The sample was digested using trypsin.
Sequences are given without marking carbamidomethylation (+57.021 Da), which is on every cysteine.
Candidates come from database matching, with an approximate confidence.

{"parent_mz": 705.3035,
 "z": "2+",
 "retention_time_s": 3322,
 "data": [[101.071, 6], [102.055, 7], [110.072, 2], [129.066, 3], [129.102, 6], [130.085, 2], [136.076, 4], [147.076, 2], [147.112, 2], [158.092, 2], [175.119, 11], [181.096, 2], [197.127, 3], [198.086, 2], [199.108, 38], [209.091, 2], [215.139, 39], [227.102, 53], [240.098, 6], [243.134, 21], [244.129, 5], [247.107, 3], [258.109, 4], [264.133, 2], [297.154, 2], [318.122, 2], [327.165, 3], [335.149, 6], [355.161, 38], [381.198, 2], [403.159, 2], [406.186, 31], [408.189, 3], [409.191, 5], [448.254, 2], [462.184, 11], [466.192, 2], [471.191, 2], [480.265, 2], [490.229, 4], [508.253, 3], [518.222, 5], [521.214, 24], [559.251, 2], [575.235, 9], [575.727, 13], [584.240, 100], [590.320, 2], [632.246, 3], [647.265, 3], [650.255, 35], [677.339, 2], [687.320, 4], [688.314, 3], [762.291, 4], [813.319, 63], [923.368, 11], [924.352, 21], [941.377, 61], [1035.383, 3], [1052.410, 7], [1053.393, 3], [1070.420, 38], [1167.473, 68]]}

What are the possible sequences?
LEPEQYEDACR (high, 99%)

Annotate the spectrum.
mz,ion
101.071,imm(Q)
102.055,imm(E)
136.076,imm(Y)
158.092,y1-17
175.119,y1
199.108,internal-EP-28
209.091,internal-EP-18
215.139,a2
227.102,internal-EP
240.098,internal-EQ-18
243.134,b2
258.109,internal-EQ
318.122,y2-17
335.149,y2
355.161,internal-PEQ
406.186,y3
462.184,y7-18^2
471.191,y7^2
518.222,internal-PEQY
521.214,y4
575.235,y9-18^2
575.727,y9-17^2
584.240,y9^2
632.246,y5-18
647.265,internal-PEQYE
650.255,y5
762.291,internal-PEQYED
813.319,y6
923.368,y7-18
924.352,y7-17
941.377,y7
1052.410,y8-18
1053.393,y8-17
1070.420,y8
1167.473,y9

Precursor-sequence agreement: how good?
theoretical_mz=705.3037; error=-0.3 ppm.

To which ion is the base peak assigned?
m/z 584.240 represents y9^2, namely the last 9 residues (PEQYEDACR), charge 2+.